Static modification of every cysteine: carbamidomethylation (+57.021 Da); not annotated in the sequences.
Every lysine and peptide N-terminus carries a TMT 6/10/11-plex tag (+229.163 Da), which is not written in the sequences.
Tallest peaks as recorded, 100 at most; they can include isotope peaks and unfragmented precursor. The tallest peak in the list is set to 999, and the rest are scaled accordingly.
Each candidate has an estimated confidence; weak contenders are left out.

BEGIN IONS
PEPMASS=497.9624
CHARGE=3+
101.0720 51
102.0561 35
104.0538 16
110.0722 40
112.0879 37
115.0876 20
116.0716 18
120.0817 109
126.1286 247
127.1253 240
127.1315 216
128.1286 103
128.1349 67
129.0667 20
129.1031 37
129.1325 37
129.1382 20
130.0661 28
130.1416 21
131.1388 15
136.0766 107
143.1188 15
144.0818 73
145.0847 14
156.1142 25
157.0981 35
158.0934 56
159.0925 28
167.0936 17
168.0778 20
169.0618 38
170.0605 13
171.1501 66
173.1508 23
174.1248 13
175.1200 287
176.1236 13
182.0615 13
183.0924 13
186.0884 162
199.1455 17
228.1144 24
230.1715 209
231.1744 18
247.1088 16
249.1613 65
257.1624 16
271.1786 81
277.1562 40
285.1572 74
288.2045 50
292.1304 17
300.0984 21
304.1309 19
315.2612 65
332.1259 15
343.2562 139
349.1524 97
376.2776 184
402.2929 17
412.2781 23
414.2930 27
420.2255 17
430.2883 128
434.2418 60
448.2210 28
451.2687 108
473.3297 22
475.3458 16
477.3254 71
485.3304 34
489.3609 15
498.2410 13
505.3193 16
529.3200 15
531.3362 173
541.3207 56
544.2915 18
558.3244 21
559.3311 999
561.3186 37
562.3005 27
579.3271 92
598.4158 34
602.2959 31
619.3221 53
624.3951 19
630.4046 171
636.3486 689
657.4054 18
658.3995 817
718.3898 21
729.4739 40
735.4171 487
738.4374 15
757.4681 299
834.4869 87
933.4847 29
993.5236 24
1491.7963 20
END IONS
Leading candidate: LSEVVVGQYIR (very high, 99%)
Modified residues: only the fixed ones
Molecular formula: C65[13C]4H115N16[15N]O19
Monoisotopic mass: 1490.8660 Da
Explained intensity: 84%
Protein: Aminotransferase (asdA, Q0K7D7)
Protein positions: 143-153
Species: Cupriavidus necator
Neutral mass: 1490.865 Da
Order not fixed by the main ion series: none
Assignments: 175.1200 = y1; 288.2045 = y2; 451.2687 = y3; 579.3271 = y4; 636.3486 = y5; 735.4171 = y6; 834.4869 = y7; 343.2562 = b1; 430.2883 = b2; 559.3311 = b3; 658.3995 = b4; 757.4681 = b5; 158.0934 = y1-17; 271.1786 = y2-17; 434.2418 = y3-17; 561.3186 = y4-18; 562.3005 = y4-17; 619.3221 = y5-17; 718.3898 = y6-17; 412.2781 = b2-18; 541.3207 = b3-18; 315.2612 = a1; 402.2929 = a2; 531.3362 = a3; 630.4046 = a4; 729.4739 = a5; 129.1031 = internal-VG-28; 157.0981 = internal-VG; 171.1501 = internal-VV-28; 186.0884 = internal-GQ; 199.1455 = internal-VV; 249.1613 = internal-YI-28; 277.1562 = internal-YI; 285.1572 = internal-VGQ; 292.1304 = internal-QY; 349.1524 = internal-GQY; 448.2210 = internal-VGQY; 101.0720 = Q immonium; 102.0561 = E immonium; 112.0879 = R-17 immonium; 136.0766 = Y immonium; 230.1715 = whole tag; 126.1286 = tag reporter; 127.1253 = tag reporter; 127.1315 = tag reporter; 128.1286 = tag reporter; 128.1349 = tag reporter; 129.1325 = tag reporter; 129.1382 = tag reporter; 130.1416 = tag reporter; 131.1388 = tag reporter; 176.1236 = y1 iso1; 231.1744 = whole tag iso1

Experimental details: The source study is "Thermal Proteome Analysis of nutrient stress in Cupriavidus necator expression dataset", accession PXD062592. This sample is of Cupriavidus necator H16 origin. Sample conditions: strain: H16; material: cells. Protein cleavage by trypsin. Data acquired on Q Exactive. Charge deconvolution was applied to those fragments whose charge was readable.